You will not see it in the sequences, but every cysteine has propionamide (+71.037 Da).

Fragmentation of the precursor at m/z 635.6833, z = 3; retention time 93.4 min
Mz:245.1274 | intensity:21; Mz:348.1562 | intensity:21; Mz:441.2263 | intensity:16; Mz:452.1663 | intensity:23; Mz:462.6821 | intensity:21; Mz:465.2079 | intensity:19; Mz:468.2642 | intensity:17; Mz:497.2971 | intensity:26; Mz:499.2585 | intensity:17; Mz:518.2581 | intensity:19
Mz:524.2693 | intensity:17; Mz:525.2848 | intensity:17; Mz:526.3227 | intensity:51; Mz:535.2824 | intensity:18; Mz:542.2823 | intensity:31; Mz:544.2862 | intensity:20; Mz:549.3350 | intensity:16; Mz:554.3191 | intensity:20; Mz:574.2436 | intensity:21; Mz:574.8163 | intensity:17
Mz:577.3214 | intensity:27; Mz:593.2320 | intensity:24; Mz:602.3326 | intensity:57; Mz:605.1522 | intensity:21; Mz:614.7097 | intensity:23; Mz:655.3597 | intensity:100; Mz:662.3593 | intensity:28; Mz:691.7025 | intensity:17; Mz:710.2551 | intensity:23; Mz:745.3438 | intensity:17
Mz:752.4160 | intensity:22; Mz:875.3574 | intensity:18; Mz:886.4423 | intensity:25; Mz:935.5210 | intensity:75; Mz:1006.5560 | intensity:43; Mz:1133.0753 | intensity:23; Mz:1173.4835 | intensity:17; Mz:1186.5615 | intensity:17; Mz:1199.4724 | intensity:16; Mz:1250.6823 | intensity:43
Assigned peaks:
348.1562 internal-FAE
468.2642 y8(2+)
524.2693 b5-H2O
542.2823 b5
554.3191 internal-PETLL
577.3214 y10(2+)
655.3597 b6
752.4160 b7
935.5210 y8
1006.5560 y9
1250.6823 y11
Leading candidate: TPETLLPFAEAEAFLKK, probable
Formula: C90H141N19O26
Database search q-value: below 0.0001
Measured neutral mass: 1904.028 Da
Order not fixed by the main ion series: T1-L5, E10-K17

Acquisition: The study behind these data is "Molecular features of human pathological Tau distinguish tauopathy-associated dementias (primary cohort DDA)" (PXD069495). Organism(s): Homo sapiens. Sample conditions: material: cerebral cortex; clinical group: chronic traumatic encephalopathy; extract: sarkosyl-insoluble fraction. Cleaved with trypsin. Acquired on timsTOF Pro.